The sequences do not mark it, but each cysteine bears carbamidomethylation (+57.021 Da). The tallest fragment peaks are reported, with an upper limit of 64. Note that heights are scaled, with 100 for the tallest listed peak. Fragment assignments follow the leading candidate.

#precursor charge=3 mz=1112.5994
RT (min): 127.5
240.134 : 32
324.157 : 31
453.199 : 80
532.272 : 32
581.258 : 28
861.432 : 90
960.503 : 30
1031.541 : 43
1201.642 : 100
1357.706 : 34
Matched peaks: [(324.157, "PPE internal"), (453.199, "PPEE internal"), (532.272, "y5"), (581.258, "PPEEAG internal"), (861.432, "y8"), (960.503, "y9"), (1031.541, "y10"), (1201.642, "y12")]
Call: IGTVLPQTGSLAFLGPPEEAGVGLAVTEVNEAAK
Estimated probability: 0.60

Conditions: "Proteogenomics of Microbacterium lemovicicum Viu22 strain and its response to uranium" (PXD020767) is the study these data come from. The sample derives from Microbacterium sp. LEw-1055. Conditions of this sample: strain: Viu22. Peptides were produced with trypsin as the protease. Source instrument: Q Exactive HF.